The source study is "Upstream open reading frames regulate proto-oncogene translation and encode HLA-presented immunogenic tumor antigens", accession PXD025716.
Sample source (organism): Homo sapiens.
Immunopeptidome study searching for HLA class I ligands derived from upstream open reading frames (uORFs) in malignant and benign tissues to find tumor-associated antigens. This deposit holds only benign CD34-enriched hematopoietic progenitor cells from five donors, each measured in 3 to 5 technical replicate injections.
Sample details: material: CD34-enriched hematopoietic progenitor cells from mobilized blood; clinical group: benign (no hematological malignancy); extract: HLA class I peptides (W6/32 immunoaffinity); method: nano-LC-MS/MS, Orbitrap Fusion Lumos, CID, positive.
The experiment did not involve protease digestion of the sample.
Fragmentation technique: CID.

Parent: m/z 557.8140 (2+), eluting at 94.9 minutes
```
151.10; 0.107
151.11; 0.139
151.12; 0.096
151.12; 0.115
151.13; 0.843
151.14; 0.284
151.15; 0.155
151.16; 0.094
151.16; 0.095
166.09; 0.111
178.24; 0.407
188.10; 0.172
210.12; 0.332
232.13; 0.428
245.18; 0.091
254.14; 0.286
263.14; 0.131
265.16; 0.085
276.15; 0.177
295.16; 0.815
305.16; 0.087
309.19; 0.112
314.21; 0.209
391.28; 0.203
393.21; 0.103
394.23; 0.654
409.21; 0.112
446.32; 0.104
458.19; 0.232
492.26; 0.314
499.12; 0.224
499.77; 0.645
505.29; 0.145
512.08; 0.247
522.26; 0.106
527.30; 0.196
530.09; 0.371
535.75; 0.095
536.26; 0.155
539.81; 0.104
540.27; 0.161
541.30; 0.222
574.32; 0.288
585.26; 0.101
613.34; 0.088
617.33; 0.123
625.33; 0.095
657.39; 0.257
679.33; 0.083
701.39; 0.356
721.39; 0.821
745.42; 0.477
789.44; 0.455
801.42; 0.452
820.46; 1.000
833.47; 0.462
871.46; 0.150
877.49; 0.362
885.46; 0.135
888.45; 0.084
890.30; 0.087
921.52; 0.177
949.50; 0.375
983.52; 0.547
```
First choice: ILSPYFVYL
Probability correct: 99%
Chemical formula: C58H83N9O13
Monoisotopic mass: 1113.6110 Da
Intensity explained: 30%
Bonds covered: 6 of 8
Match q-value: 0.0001
Protein match: Organic cation/carnitine transporter 2 (SLC22A5, O76082)
Marked peaks:
295.16,y2
314.21,b3
394.23,y3
541.30,y4
574.32,b5
721.39,b6
801.42,y6
820.46,b7
888.45,y7
983.52,b8